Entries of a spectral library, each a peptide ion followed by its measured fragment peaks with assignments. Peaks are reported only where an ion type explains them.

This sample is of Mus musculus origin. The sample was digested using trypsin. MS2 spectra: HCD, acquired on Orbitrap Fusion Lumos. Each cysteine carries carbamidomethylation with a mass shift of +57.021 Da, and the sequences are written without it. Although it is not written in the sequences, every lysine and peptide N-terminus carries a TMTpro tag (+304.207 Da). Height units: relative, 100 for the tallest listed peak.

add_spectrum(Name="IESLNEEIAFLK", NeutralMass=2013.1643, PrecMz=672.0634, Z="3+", ions=[(102.055,13,"immonium E"),(120.081,18,"immonium F"),(226.082,7,"int NE-H2O"),(244.093,20,"int NE"),(259.093,14,"int EE"),(305.214,12,"tag ion"),(373.135,7,"int NEE"),(418.298,21,"b1"),(451.320,100,"y1"),(547.342,20,"b2"),(564.404,61,"y2"),(616.363,13,"b3-H2O"),(634.372,33,"b3"),(711.474,46,"y3"),(719.462,6,"a4"),(729.448,12,"b4-H2O"),(747.458,60,"b4"),(782.511,31,"y4"),(861.500,37,"b5"),(990.543,23,"b6"),(1119.585,69,"b7")])
Probability: 0.99

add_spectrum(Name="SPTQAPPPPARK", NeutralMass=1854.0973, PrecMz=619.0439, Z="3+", ions=[(305.215,30,"tag ion"),(327.168,18,"int PTQ"),(392.247,83,"b1"),(398.205,16,"int PTQA"),(451.321,31,"y1"),(533.839,63,"y7++"),(718.407,51,"b4"),(732.440,34,"y11++"),(732.941,54,"y11++ isotope"),(789.445,66,"b5"),(855.542,17,"y5-NH3"),(872.569,21,"y5"),(969.617,45,"y6"),(1066.672,97,"y7"),(1067.675,100,"y7 isotope"),(1137.713,21,"y8"),(1138.719,22,"y8 isotope")])
Probability: 0.99

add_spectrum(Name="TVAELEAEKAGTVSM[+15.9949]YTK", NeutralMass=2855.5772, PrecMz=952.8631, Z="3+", ions=[(305.214,84,"tag ion"),(406.262,73,"b1"),(451.320,89,"y1"),(505.331,47,"b2"),(552.368,48,"y2"),(576.369,47,"b3"),(705.410,73,"b4"),(715.432,37,"y3"),(790.461,30,"b9++"),(798.468,17,"y4-CH4SO"),(818.496,38,"b5"),(825.981,23,"b10++"),(885.501,51,"y5-CH4SO"),(931.533,36,"parent-CH4SO+++"),(931.868,100,"parent-CH4SO+++ isotope"),(947.537,50,"b6"),(984.574,27,"y6-CH4SO"),(1018.572,34,"b7"),(1142.638,28,"y8-CH4SO"),(1147.620,38,"b8"),(1213.673,21,"y9-CH4SO")])
Probability: 0.90